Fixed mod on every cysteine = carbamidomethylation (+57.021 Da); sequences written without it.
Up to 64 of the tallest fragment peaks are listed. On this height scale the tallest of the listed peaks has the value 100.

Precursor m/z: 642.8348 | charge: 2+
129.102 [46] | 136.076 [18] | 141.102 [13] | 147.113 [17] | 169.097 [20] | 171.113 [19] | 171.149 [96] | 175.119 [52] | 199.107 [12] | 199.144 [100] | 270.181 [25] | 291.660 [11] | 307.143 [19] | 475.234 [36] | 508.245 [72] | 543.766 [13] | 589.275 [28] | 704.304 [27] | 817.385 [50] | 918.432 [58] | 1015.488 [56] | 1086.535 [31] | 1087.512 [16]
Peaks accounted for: 129.10 y1-H2O; 141.10 int. AP-CO; 147.11 y1; 169.10 int. AP; 171.11 int. VA; 171.15 a2; 199.11 int. PT; 199.14 b2; 270.18 b3; 307.14 y2; 475.23 y4; 508.25 y9++; 543.77 y10++; 589.28 y5; 704.30 y6; 817.39 y7; 918.43 y8; 1015.49 y9; 1086.54 y10
Ranked matches:
- VVAPTLDNPACK (99%)
Modifications: only the fixed ones
Molecular formula: C55H93N15O18S
Monoisotopic mass: 1283.6544 Da
Neutral mass: 1283.655 Da

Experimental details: Digest: trypsin. Measurements were performed with Q Exactive HF as the instrument.